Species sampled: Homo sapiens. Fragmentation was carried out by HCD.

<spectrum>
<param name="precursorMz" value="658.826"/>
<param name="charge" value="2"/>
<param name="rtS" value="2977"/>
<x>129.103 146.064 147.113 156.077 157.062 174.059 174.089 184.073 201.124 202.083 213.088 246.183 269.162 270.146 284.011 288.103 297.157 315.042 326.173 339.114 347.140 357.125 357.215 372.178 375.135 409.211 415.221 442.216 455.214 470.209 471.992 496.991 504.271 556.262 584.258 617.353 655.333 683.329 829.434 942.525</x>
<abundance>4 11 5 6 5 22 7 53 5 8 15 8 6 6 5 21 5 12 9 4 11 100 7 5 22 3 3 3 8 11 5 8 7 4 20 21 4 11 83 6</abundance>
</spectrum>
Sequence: (ac)-MNSLPDIEEVK (confidence 0.99)
Modifications: acetylation on the N-terminus | Precursor neutral mass: 1315.637 Da
Interpreted peaks: 129.103 y1-18, 146.064 a1, 147.113 y1, 174.059 b1, 174.089 internal-NS-28, 184.073 internal-NS-18, 201.124 internal-SL, 202.083 internal-NS, 213.088 internal-PD, 246.183 y2, 288.103 b2, 326.173 internal-LPD, 347.140 a3, 357.125 b3-18, 357.215 y3-18, 372.178 internal-IEE, 375.135 b3, 415.221 y7(2+), 455.214 internal-PDIE, 470.209 b4-18, 504.271 y4, 584.258 internal-PDIEE, 617.353 y5, 683.329 internal-PDIEEV, 829.434 y7, 942.525 y8